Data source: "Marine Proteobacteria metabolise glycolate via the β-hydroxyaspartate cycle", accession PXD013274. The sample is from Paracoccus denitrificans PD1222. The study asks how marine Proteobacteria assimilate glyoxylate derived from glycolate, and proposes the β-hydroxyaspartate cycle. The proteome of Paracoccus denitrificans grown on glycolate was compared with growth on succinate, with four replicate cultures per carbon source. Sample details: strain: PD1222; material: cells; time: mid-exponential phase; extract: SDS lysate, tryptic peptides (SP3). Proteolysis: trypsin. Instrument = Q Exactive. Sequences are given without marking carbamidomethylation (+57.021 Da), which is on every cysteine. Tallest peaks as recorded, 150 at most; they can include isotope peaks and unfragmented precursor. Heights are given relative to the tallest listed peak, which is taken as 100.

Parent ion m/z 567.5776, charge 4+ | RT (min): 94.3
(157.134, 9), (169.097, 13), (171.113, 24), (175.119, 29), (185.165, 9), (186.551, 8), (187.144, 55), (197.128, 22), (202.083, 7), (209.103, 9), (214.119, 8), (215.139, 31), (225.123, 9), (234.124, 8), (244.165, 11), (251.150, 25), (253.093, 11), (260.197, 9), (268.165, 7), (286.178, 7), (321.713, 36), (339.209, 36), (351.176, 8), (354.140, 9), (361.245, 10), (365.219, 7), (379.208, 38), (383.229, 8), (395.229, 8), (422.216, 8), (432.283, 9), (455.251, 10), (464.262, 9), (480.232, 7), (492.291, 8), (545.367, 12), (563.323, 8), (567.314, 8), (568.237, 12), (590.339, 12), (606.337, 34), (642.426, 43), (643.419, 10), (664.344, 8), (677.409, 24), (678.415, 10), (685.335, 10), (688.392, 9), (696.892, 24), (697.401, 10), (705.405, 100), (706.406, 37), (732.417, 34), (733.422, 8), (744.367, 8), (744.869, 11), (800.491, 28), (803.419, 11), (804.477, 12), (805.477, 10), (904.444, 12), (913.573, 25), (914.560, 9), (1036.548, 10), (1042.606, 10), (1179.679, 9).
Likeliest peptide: LQHLGGVVAAAAHELGTPLATIK
Probability correct: 98%
Modifications: none | Molecular formula: C102H171N29O29 | Calculated monoisotopic mass: 2266.2798 Da | Intensity explained: 70% | Bonds covered: 15 of 22 | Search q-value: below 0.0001 | Neutral mass: 2266.281 Da | Order taken from the database: L1-H3, G16-T17, I22-K23
Marked peaks: 171.113 internal-LG | 187.144 internal-TI-CO | 197.128 internal-TI-H2O | 209.103 internal-AH | 214.119 internal-GGV | 215.139 internal-TI | 225.123 b2-NH3 | 251.150 internal-HL | 260.197 y2 | 268.165 internal-LAT-H2O | 286.178 internal-LAT | 321.713 y6++ | 351.176 internal-AAAH | 361.245 y3 | 379.208 b3 | 383.229 internal-TPLA | 432.283 y4 | 492.291 b4 | 545.367 y5 | 563.323 precursor-NH3++++ | 590.339 y11++ | 606.337 b6 | 642.426 y6 | 677.409 a7 | 678.415 a7 M+1 | 688.392 y14-NH3++ | 696.892 y14++ | 705.405 b7 | 706.406 b7 M+1 | 732.417 y15++ | 800.491 y8 | 804.477 b8 | 805.477 b8 M+1 | 913.573 y9 | 1042.606 y10 | 1179.679 y11